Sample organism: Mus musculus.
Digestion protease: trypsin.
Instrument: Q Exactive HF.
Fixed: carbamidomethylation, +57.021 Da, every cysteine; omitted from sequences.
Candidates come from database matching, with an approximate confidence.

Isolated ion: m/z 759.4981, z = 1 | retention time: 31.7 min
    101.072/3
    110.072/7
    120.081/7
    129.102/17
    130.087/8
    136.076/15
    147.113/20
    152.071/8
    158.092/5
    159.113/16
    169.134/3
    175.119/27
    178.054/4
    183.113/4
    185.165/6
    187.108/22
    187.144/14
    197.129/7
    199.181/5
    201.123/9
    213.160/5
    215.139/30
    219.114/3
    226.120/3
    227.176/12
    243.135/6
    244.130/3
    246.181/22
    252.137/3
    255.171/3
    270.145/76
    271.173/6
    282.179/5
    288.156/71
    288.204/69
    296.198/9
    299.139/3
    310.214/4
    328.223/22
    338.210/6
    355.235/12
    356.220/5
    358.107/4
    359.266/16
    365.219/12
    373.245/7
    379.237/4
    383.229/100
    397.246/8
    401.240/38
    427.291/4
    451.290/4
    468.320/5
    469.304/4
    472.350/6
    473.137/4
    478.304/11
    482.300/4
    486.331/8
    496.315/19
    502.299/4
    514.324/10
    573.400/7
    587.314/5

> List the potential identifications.
SVTLLVK
How sure: 0.95

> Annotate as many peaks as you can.
147.113 y1, 246.181 y2, 359.266 y3, 472.350 y4, 573.400 y5, 187.108 b2, 288.156 b3, 401.240 b4, 514.324 b5, 129.102 y1-H2O, 383.229 b4-H2O, 496.315 b5-H2O, 159.113 a2, 373.245 a4, 486.331 a5, 183.113 int(VT-H2O), 185.165 int(LV-CO), 187.144 int(TL-CO), 197.129 int(TL-H2O), 199.181 int(LL-CO), 201.123 int(VT), 213.160 int(LV), 215.139 int(TL), 227.176 int(LL), 310.214 int(TLL-H2O), 328.223 int(TLL), 427.291 int(VTLL)

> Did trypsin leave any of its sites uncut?
No, none.

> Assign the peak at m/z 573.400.
m/z 573.400 is assigned as y5, that is, the last 5 residues (TLLVK), charge 1+.

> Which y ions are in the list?
y1, y2, y3, y4 and y5.